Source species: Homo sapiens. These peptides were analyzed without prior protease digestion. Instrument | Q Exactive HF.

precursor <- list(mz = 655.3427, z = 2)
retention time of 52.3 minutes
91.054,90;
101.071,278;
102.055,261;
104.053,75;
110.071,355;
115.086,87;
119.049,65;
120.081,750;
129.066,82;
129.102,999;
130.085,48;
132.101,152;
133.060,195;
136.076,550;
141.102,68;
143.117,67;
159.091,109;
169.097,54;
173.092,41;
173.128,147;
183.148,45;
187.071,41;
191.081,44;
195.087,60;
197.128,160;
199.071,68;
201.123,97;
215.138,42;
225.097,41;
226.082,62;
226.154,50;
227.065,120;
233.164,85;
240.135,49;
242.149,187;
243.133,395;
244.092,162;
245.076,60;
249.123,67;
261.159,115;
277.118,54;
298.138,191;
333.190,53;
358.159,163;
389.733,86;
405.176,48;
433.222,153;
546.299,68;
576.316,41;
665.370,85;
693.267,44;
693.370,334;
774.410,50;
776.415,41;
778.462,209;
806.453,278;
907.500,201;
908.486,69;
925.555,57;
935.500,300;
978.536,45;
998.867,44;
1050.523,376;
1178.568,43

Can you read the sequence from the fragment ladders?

At charge 2+, a precursor m/z of 655.3427 gives a neutral mass of 1308.671 Da.

We read the b series from the N-terminus, starting from a proton (1.007):
b2 277.118: +276.111 = a gap consistent with E + F
b3 433.222: +156.104 = R
b4 546.299: +113.077 = L/I
b5 693.370: +147.071 = F
b6 806.453: +113.083 = L/I
b7 935.500: +129.047 = E
b8 1050.523: +115.023 = D
b9 1178.568: +128.045 = Q
Remainder from the last b ion to MH+ minus water: 113.10 = L/I

Putting the steps together: [276.111 Da]RLFLEDQL. This is not a full sequence. L = Leu or Ile.

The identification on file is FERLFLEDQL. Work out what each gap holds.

FE weighs 276.111, for the gap of 276.111.
Whole peptide: calculated 1308.671 Da, measured 1308.671.

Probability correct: 99%
Peak annotations: 120.081: immonium F | 243.133: y(2)-NH3 | 1050.523: b(8) | 693.370: b(5) | 935.500: b(7) | 101.071: immonium Q | 806.453: b(6) | 102.055: immonium E | 778.462: a(6) | 907.500: a(7) | 242.149: y(2)-H2O | 358.159: y(3)-NH3 | 433.222: b(3) | 132.101: y(1) | 665.370: a(5) | 546.299: b(4) | 249.123: a(2) | 277.118: b(2) | 1178.568: b(9)